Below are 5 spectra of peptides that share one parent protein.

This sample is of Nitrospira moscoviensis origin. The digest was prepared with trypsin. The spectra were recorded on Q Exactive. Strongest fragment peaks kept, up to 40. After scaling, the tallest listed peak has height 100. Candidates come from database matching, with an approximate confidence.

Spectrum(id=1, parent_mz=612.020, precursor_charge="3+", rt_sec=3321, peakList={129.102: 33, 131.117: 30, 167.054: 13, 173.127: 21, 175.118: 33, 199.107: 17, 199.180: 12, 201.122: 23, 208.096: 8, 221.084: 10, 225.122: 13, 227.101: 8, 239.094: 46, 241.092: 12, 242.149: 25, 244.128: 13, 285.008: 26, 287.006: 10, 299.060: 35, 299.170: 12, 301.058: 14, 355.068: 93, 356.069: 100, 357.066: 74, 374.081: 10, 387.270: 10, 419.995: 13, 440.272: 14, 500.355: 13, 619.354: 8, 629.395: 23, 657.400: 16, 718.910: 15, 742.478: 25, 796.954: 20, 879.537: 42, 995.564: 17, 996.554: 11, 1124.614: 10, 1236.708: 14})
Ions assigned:
y1	175.12
y3	387.27
y4	500.36
y5	629.40
y6	742.48
y7	879.54
y7++	440.27
y10	1236.71
y12++	718.91
y14++	796.95
b2	242.15
b3	299.17
b2-NH3	225.12
GVS internal	244.13
Call: LQGVSINDKHIEIIVR (very strong)

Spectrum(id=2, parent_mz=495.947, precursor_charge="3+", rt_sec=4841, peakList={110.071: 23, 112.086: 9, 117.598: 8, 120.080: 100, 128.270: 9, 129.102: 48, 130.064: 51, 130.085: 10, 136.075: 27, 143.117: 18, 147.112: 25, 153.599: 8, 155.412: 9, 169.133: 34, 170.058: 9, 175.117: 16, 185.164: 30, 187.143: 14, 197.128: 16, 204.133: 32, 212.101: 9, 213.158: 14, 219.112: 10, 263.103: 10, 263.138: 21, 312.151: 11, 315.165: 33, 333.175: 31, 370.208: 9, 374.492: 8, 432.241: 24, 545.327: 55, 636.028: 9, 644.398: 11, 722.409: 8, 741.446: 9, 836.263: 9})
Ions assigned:
y1	147.11
y2	204.13
y3	333.18
y4	432.24
y5	545.33
y6	644.40
y7	741.45
y1-H2O	129.10
y1-NH3	130.09
y3-H2O	315.17
a2	143.12
PV-CO internal	169.13
VL-CO internal	185.16
PV internal	197.13
VL internal	213.16
AF internal	219.11
FD internal	263.10
DPV internal	312.15
GIQA internal	370.21
immonium F	120.08
Call: LGIQAFDPVLVEGK (very strong)

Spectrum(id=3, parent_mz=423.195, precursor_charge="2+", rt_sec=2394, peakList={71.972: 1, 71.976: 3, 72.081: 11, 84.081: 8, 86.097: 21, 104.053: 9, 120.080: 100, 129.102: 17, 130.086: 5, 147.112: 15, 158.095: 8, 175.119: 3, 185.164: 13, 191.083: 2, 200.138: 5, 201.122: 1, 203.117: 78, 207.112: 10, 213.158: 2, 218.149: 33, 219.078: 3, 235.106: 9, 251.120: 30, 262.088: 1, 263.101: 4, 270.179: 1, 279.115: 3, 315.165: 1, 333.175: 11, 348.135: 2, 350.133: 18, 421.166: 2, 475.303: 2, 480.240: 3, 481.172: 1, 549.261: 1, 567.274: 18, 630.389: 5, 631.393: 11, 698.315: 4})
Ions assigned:
y1	147.11
y2	218.15
y3	333.18
y4	480.24
y5	567.27
y6	698.32
b2	279.12
y1-H2O	129.10
y1-NH3	130.09
y2-H2O	200.14
y2-NH3	201.12
y3-H2O	315.17
y5-H2O	549.26
b3-H2O	348.14
a2	251.12
MS-CO internal	191.08
SF-CO internal	207.11
MS internal	219.08
SF internal	235.11
FD internal	263.10
SFD internal	350.13
SFDA internal	421.17
MSFD internal	481.17
immonium K-NH3	84.08
immonium M	104.05
immonium F	120.08
Call: FMSFDAK (very strong)

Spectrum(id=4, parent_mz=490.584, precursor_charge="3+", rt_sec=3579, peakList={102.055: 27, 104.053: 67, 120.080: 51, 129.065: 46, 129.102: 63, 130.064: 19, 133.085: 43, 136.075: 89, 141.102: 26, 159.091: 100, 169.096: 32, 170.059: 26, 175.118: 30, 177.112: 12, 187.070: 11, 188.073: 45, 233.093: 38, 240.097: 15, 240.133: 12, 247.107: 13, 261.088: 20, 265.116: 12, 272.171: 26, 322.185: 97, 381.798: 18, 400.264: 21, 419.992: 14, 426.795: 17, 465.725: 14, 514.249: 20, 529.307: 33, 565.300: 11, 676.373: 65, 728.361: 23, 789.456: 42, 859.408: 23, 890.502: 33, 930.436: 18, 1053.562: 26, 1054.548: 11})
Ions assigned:
y1	175.12
y2	272.17
y3	400.26
y4	529.31
y5	676.37
y6	789.46
y7	890.50
y8	1053.56
b2	261.09
a2	233.09
EG internal	187.07
YT-H2O internal	247.11
YT internal	265.12
immonium E	102.06
immonium M	104.05
immonium F	120.08
immonium Y	136.08
Call: MEGVYTLFEKPR (very strong)

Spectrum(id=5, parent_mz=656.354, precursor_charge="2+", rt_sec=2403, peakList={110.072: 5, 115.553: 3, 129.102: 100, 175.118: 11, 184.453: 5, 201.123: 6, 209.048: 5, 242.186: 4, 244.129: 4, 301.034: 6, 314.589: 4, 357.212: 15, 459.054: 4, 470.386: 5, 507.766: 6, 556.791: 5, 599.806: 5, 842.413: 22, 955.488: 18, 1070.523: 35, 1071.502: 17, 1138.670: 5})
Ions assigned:
y1	175.12
y7	842.41
y8	955.49
y9	1070.52
b2	242.19
b3	357.21
Call: IKDIGFQYATR (very strong)

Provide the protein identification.
DNA-directed RNA polymerase subunit beta' (rpoC, A0A0K2G9J9).

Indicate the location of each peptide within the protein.
MEGVYTLFEKPR (1-12), LGIQAFDPVLVEGK (433-446), IKDIGFQYATR (612-622), FMSFDAK (942-948), LQGVSINDKHIEIIVR (1232-1247).

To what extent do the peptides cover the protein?
The sequence coverage is 60 of 1395 residues, equal to 4%.